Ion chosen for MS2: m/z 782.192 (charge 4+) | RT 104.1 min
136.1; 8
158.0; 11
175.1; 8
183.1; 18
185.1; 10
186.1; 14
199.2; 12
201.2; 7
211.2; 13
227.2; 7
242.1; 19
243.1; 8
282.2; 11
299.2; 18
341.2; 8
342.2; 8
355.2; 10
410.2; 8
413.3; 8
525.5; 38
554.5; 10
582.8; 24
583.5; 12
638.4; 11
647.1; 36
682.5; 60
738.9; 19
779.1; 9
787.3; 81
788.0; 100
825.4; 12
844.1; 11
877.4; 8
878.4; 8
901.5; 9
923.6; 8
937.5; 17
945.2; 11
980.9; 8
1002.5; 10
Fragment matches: 175.1 = y1 +R, 554.5 = y10 2+, 582.8 = y11 2+ +G, 647.1 = y12 2+ +Q, 682.5 = y13 2+ +A, 738.9 = y14 2+ +L, 787.3 = y15 2+ +P, 525.5 = y15 3+, 844.1 = y16 2+ +I, 901.5 = y17 2+ +D, 945.2 = y18 2+ +S, 1002.5 = y19 2+ +N, 186.1 = b2 +NA, 299.2 = b3 +L, 937.5 = b8, 282.2 = b3-NH3, 410.2 = b4-NH3, 158.0 = a2 or y1-NH3, 825.4 = b14 2+ or y22 3+
Rank 1: NALQLLHFWNSDIPLAQGAATPLLRPLR
Confidence in the match: very strong
Not ruled out: none
Elemental formula: C144H229N41O37; Calculated monoisotopic mass: 3124.7298 Da; Cleavages seen: 14 of 27; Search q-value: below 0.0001

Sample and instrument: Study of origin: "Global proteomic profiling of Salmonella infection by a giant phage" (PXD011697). Species of origin: Salmonella phage SPN3US. Sample details: material: cells; medium: M9CA medium with glucose. For digestion, trypsin was used. Spectra from Orbitrap Fusion Lumos. Fragments were measured at unit resolution, so match them within 0.5 m/z.